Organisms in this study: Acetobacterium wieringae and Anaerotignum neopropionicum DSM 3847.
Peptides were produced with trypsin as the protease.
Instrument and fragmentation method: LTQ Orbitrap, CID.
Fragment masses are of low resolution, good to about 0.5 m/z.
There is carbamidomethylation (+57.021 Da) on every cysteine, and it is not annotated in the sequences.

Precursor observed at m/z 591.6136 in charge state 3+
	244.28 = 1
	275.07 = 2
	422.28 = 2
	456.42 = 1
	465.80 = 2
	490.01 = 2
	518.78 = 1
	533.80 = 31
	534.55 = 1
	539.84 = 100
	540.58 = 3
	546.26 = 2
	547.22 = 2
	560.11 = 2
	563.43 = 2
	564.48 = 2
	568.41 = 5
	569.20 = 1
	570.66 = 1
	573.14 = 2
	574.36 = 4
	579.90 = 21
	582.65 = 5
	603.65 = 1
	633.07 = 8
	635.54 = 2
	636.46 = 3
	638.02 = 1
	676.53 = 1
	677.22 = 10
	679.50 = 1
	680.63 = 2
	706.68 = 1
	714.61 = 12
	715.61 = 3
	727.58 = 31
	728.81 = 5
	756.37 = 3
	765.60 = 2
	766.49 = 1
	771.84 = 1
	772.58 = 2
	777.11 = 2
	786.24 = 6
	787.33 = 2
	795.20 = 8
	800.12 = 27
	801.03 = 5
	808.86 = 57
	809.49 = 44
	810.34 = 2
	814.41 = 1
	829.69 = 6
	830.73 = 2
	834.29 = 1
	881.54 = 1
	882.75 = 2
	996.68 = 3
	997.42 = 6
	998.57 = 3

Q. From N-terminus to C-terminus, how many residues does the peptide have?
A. It contains 15 residues.

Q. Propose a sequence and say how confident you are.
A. GVYTM[+15.9949]QFSHYEAVPK [confident, 99%]

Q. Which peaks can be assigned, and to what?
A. [(533.80, "y13-H2O 3+ or b9 2+"), (568.41, "b5"), (677.22, "y11 2+"), (727.58, "y12 2+"), (756.37, "b13-H2O 2+"), (800.12, "y13-H2O 2+"), (808.86, "y13 2+")]